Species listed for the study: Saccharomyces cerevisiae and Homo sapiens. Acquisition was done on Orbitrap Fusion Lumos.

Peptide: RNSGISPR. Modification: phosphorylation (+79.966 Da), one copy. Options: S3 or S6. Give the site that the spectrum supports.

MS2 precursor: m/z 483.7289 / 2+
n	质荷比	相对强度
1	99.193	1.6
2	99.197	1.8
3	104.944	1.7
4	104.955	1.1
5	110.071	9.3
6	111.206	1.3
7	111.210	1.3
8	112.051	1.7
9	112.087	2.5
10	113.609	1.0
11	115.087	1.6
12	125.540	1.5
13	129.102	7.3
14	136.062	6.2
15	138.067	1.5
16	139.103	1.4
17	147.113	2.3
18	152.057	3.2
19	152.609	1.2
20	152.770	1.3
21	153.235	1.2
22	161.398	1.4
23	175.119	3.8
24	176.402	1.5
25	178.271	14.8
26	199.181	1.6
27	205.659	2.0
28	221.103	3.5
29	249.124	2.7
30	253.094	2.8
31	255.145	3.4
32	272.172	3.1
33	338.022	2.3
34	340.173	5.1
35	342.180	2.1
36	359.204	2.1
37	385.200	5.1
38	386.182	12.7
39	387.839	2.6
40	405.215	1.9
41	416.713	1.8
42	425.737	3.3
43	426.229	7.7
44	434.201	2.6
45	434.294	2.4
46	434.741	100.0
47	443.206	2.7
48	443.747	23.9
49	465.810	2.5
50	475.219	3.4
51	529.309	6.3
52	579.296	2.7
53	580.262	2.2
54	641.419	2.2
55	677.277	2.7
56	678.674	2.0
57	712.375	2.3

The ion evidence from y(3) at 359.204 and y(5) at 529.309 matches a modified S3 and not a modification on S6. The site is S3, and the peptide is written RNS(+79.97)GISPR.

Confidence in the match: 99%
Assigned peaks: y(1) +R = 175.119; y(2) +P = 272.172; y(3) +S = 359.204; y(5) +GI = 529.309; y(2)-NH3 = 255.145; y(3)-NH3 = 342.180; y(7)-H3PO4 = 712.375; b(3)-H3PO4 = 340.173; b(6)-H2O = 677.277; precursor-H3PO4^2 = 434.741; precursor-NH3^2 = 475.219; imm R-NH3 = 112.087